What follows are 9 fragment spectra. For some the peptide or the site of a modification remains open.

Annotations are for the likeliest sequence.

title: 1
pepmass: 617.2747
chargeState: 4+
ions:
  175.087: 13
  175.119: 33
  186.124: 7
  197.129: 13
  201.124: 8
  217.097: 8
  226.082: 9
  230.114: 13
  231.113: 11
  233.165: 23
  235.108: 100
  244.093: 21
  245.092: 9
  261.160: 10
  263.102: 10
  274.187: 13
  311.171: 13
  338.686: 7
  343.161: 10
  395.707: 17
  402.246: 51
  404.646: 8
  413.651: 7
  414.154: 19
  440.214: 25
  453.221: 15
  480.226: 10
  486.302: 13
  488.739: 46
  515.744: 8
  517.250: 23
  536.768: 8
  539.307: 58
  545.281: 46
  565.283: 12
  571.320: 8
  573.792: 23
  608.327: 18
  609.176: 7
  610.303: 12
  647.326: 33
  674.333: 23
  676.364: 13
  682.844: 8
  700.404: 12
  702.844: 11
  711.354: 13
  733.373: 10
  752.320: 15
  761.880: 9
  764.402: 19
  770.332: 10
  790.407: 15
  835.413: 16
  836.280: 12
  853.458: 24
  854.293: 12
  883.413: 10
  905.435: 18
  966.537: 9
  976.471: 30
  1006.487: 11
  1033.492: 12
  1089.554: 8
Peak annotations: {"175.12": "y(1) +R", "274.19": "y(2) +V", "402.25": "y(3) +Q", "539.31": "y(4) +H", "676.36": "y(5) +H", "338.69": "y(5)++", "790.41": "y(6) +N", "395.71": "y(6)++", "905.44": "y(7) +D", "453.22": "y(7)++", "976.47": "y(8) +A", "488.74": "y(8)++", "1089.55": "y(9) +L", "545.28": "y(9)++", "682.84": "y(11)++ +QF", "733.37": "y(12)++ +T", "263.10": "b(2) +DF", "854.29": "b(7)", "480.23": "y(8)-NH3++", "536.77": "y(9)-NH3++", "610.30": "y(10)-NH3++", "674.33": "y(11)-NH3++", "245.09": "b(2)-H2O", "836.28": "b(7)-H2O", "235.11": "a(2)", "197.13": "internal-PV", "230.11": "internal-TQ", "233.17": "internal-FL-CO", "261.16": "internal-FL", "311.17": "internal-PVN"}
Candidates, best first:
1. DFPVNEVFTQFLADNHHQVR with an iron(III) ion in place of three protons (+52.911 Da) (unlocalised) | fairly confident

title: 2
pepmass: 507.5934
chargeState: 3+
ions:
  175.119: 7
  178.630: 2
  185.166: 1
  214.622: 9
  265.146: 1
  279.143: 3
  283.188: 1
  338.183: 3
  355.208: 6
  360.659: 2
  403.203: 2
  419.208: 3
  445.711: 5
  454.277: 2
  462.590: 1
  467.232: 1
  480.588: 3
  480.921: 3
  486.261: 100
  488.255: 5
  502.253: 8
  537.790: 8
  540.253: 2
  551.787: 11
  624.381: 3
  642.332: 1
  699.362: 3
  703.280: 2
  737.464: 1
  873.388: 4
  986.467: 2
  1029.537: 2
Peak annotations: {"175.12": "y(1) +R", "419.21": "y(3) +PM[+15.9949]", "214.62": "b(3)++ +RRD", "279.14": "b(4)++ +E", "360.66": "b(5)++ +M[+31.9898]", "445.71": "b(7)++ +LG", "502.25": "b(8)++ +L", "551.79": "b(9)++ +V", "355.21": "y(3)-CH4SO", "454.28": "y(4)-CH4SO", "624.38": "y(6)-CH4SO", "737.46": "y(7)-CH4SO", "1029.54": "y(9)-CH4SO", "540.25": "b(4)-NH3", "703.28": "b(5)-NH3", "873.39": "b(7)-NH3", "986.47": "b(8)-NH3", "486.26": "precursor-CH4SO+++"}
Candidates, best first:
1. RRDEM[+31.9898]LGLVPM[+15.9949]R | leaning
2. RRDEM[+31.9898]LGLVP[+15.9949]MR | doubtful
Localization is not certain.

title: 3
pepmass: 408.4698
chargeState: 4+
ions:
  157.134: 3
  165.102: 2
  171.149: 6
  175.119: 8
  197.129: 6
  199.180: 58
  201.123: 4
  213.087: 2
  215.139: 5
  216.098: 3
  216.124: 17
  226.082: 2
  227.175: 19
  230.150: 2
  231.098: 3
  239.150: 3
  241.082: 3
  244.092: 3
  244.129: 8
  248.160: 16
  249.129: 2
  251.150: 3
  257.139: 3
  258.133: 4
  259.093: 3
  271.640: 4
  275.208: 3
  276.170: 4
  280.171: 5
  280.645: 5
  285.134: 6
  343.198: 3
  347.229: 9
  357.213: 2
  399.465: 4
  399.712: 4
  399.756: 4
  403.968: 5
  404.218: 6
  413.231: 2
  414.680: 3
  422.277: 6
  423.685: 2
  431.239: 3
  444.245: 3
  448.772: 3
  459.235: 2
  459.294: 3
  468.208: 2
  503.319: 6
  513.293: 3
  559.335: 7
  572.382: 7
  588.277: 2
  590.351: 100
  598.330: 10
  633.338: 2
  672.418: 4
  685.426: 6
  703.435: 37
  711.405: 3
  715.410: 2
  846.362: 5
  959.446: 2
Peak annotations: {"275.21": "y(2) +KK", "422.28": "y(3) +F", "559.34": "y(4) +H", "280.17": "y(4)++", "672.42": "y(5) +I", "448.77": "y(7)++ +E[-18.0106]I", "513.29": "y(8)++ +E", "846.36": "b(7)", "423.69": "b(7)++", "959.45": "b(8) +I", "239.15": "b(2)-H2O", "459.24": "b(4)-H2O", "588.28": "b(5)-H2O", "414.68": "b(7)-H2O++", "403.97": "precursor-H2O++++", "404.22": "precursor-H2O++++ isotope"}
Candidates, best first:
1. QKGYEEE[-18.0106]IIHFKK | doubtful

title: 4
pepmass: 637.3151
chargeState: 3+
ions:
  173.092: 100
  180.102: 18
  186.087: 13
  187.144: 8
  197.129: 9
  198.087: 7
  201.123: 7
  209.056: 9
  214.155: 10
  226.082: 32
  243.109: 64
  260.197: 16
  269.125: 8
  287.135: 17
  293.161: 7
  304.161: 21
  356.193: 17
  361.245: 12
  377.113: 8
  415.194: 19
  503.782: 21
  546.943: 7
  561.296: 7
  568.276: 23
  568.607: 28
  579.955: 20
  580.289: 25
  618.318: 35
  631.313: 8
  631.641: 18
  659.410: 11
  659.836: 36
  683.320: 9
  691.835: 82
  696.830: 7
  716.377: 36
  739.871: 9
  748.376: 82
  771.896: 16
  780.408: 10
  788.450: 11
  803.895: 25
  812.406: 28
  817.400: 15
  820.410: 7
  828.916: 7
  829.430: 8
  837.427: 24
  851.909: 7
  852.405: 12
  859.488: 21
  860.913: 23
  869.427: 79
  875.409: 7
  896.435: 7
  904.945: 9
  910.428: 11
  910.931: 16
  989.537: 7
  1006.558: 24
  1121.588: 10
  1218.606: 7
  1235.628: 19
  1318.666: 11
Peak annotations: {"260.20": "y(2) +LK", "361.25": "y(3) +T", "691.84": "y(11)++", "748.38": "y(12)++ +L", "812.41": "y(13)++ +Q", "869.43": "y(14)++ +N", "579.96": "y(14)+++", "904.95": "y(15)++ +A", "173.09": "b(2) +TA", "287.14": "b(3) +N", "415.19": "b(4) +Q", "683.32": "y(11)-NH3++", "803.90": "y(13)-NH3++", "860.91": "y(14)-NH3++", "896.44": "y(15)-NH3++", "269.13": "b(3)-H2O", "631.31": "precursor-H2O+++", "631.64": "precursor-NH3+++", "186.09": "internal-AN", "243.11": "internal-NQ", "356.19": "internal-NQL", "580.29": "y(14)+++ isotope"}
Candidates, best first:
1. TANQLMNDFAEK[+57.0215]ETLK | doubtful
2. TANQLM[+57.0215]NDFAEKETLK | doubtful
Localization is not certain.

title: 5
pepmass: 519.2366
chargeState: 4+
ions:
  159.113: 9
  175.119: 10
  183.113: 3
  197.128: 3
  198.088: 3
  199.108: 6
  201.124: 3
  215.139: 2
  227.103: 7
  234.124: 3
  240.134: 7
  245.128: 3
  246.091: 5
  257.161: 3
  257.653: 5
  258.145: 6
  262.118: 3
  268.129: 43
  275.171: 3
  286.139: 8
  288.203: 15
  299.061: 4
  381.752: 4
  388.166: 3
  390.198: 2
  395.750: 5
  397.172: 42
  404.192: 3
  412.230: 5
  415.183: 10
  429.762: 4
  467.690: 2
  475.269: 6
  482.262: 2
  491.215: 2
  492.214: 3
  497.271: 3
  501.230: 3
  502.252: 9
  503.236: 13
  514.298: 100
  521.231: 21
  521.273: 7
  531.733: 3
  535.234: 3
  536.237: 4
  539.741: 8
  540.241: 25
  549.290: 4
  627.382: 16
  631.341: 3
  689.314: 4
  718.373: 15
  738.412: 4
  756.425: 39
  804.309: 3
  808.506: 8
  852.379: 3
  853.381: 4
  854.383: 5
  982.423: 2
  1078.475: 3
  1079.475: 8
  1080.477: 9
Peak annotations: {"275.17": "y(2) +QK", "412.23": "y(3) +H", "549.29": "y(4) +H", "852.38": "y(6) +C[+57.0215]E[+14.0157]", "491.22": "y(7)++ +E", "1078.48": "y(8) +P", "539.74": "y(8)++", "388.17": "b(4)", "535.23": "b(5) +F", "257.16": "y(2)-H2O", "258.15": "y(2)-NH3"}
Candidates, best first:
1. AAMNFFQSVPEC[+57.0215]E[+14.0157]HHQK | doubtful

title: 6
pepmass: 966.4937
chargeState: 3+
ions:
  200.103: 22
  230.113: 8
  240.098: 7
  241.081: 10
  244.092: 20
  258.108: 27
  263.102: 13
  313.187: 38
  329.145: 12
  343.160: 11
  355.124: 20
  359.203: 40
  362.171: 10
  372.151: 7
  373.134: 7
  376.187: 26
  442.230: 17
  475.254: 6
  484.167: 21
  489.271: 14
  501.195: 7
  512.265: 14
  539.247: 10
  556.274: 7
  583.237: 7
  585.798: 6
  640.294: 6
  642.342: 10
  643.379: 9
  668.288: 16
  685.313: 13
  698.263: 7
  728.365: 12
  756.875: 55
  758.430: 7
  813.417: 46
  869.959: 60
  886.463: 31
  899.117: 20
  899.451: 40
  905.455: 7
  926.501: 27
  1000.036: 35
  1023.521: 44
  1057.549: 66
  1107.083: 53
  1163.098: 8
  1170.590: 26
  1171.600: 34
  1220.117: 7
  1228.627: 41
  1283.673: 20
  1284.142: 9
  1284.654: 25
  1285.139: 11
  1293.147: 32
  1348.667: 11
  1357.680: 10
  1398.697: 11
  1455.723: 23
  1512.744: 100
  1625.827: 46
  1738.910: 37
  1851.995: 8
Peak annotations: {"643.38": "y(5)", "886.46": "y(7) +EN", "1023.52": "y(8) +H", "512.27": "y(8)++", "1170.59": "y(9) +F", "585.80": "y(9)++", "1283.67": "y(10) +L", "642.34": "y(10)++", "1398.70": "y(11) +D", "1455.72": "y(12) +G", "728.37": "y(12)++", "1512.74": "y(13) +G", "756.88": "y(13)++", "1625.83": "y(14) +L", "813.42": "y(14)++", "1738.91": "y(15) +L", "869.96": "y(15)++", "1852.00": "y(16) +I", "926.50": "y(16)++", "1000.04": "y(17)++ +F", "1057.55": "y(18)++ +D", "1107.08": "y(19)++ +V", "1171.60": "y(20)++ +E", "1228.63": "y(21)++ +N", "1293.15": "y(22)++ +E", "313.19": "b(3) +LAQ", "442.23": "b(4) +E", "556.27": "b(5) +N", "685.31": "b(6) +E", "1163.10": "y(20)-NH3++", "1220.12": "y(21)-NH3++", "1284.14": "y(22)-H2O++", "1348.67": "y(23)-NH3++", "539.25": "b(5)-NH3", "668.29": "b(6)-NH3", "200.10": "internal-AQ", "230.11": "internal-QE-CO", "240.10": "internal-QE-H2O", "244.09": "internal-EN", "258.11": "internal-QE", "263.10": "internal-DF", "329.15": "internal-AQE", "343.16": "internal-NEV", "355.12": "internal-ENE-H2O", "362.17": "internal-VDF", "372.15": "internal-QEN", "373.13": "internal-ENE", "376.19": "internal-DFI", "475.25": "internal-VDFI", "489.27": "internal-DFIL", "1284.65": "y(22)-H2O++ isotope"}
Candidates, best first:
1. LAQENEVDFILLGGDLFHENK[+27.9949]PSRK | leaning
2. LAQENEVDFILLGGDLFHENKPS[+27.9949]RK | doubtful
Localization is not certain.

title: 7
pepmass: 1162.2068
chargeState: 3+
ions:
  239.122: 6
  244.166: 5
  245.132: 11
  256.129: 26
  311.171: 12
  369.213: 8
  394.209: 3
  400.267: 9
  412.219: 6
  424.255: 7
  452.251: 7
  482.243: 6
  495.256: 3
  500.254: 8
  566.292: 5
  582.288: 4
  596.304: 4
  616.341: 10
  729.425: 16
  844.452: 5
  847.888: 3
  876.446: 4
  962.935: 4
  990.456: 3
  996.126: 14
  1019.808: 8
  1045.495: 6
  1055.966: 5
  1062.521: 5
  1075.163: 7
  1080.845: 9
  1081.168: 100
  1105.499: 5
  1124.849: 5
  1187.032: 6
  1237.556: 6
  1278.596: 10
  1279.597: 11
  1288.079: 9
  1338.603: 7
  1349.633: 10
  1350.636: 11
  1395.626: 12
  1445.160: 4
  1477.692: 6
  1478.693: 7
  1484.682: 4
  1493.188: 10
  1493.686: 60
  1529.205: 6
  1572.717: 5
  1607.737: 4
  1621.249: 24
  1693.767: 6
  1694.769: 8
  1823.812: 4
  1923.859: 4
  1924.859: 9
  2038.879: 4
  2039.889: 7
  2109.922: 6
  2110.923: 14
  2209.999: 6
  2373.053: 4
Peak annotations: {"244.17": "y(2) +PK", "400.27": "y(3) +R", "616.34": "y(5) +SE", "729.43": "y(6) +L", "844.45": "y(7) +D", "1062.52": "y(8) +W[+31.9898]", "582.29": "y(9)++ +T", "1278.60": "y(10) +D", "1349.63": "y(11) +A", "1477.69": "y(12) +Q", "1693.77": "y(14) +SE", "1923.86": "y(16) +TE", "2038.88": "y(17) +D", "2109.92": "y(18) +A", "1493.19": "y(26)++", "245.13": "b(2) +LM", "500.25": "b(5) +PSA", "1045.50": "y(8)-NH3", "1484.68": "y(26)-NH3++", "482.24": "b(5)-H2O", "256.13": "internal-PSA", "311.17": "internal-PVN", "412.22": "internal-PVNT", "452.25": "internal-PSAPV", "566.29": "internal-PSAPVN", "1279.60": "y(10) isotope", "1350.64": "y(11) isotope", "1478.69": "y(12) isotope", "1694.77": "y(14) isotope", "1924.86": "y(16) isotope", "2039.89": "y(17) isotope", "2110.92": "y(18) isotope"}
Candidates, best first:
1. LMPSAPVNTTTYVADTESEQADTW[+31.9898]DLSERPK | fairly confident

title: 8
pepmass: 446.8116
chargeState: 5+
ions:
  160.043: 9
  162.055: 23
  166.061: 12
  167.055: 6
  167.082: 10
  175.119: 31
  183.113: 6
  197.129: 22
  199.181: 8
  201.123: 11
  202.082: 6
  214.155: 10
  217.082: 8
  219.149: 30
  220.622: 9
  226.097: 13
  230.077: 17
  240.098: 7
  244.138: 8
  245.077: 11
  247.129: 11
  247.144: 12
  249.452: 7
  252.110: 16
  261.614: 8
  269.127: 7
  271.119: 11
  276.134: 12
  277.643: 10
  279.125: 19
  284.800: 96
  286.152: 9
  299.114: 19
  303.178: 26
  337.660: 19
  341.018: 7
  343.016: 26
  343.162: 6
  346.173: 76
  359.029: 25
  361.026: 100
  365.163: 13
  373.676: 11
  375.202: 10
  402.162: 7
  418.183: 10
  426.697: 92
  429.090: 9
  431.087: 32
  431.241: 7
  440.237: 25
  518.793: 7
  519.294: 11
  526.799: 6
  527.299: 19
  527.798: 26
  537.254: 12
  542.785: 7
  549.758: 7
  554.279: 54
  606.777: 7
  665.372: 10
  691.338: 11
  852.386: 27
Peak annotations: none made
Candidates, best first: no peptide assigned

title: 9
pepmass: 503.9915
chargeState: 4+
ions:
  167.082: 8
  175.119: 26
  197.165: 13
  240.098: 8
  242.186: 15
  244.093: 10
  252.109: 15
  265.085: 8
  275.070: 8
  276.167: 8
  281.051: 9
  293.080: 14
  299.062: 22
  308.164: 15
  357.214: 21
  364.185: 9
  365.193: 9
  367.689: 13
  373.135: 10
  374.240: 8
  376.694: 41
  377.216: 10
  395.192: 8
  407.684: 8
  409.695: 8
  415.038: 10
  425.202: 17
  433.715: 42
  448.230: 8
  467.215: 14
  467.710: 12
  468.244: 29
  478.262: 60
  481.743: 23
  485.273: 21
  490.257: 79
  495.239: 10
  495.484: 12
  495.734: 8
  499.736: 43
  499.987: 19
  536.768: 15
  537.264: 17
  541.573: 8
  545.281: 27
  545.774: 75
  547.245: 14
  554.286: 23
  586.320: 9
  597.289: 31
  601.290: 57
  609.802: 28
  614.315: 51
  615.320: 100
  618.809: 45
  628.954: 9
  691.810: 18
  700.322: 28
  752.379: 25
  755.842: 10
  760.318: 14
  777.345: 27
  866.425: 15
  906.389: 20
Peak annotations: {"175.12": "y(1) +R", "276.17": "y(2) +T", "377.22": "y(3) +T", "478.26": "y(4) +T", "615.32": "y(5) +H", "308.16": "y(5)++", "752.38": "y(6) +H", "376.69": "y(6)++", "866.43": "y(7) +N", "433.72": "y(7)++", "490.26": "y(8)++ +L", "554.29": "y(9)++ +Q", "618.81": "y(10)++ +E", "700.32": "y(11)++ +M[+31.9898]", "467.22": "y(11)+++", "628.95": "y(15)+++", "242.19": "b(2) +KL", "357.21": "b(3) +D", "485.27": "b(4) +Q", "614.32": "b(5) +E", "777.35": "b(6) +M[+31.9898]", "906.39": "b(7) +E", "367.69": "y(6)-H2O++", "425.20": "y(7)-NH3++", "481.74": "y(8)-NH3++", "545.28": "y(9)-H2O++", "545.77": "y(9)-NH3++", "609.80": "y(10)-H2O++", "691.81": "y(11)-NH3++", "755.84": "y(12)-H2O++", "468.24": "b(4)-NH3", "597.29": "b(5)-NH3", "760.32": "b(6)-NH3", "586.32": "a(5)", "499.74": "precursor-NH3++++", "244.09": "internal-DQ", "252.11": "internal-NH", "265.09": "internal-EM[+31.9898]-CO", "275.07": "internal-EM[+31.9898]-H2O", "293.08": "internal-EM[+31.9898]", "365.19": "internal-LNH", "373.14": "internal-DQE", "499.99": "precursor-NH3++++ isotope"}
Candidates, best first:
1. KLDQEM[+31.9898]EQLNHHTTTR | fairly confident

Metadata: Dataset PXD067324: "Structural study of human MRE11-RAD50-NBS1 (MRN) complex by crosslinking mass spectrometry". Taxon: Homo sapiens. Digestion enzyme: trypsin. Recorded on Orbitrap Exploris 480. Note that fragments of known charge are reported as if singly charged.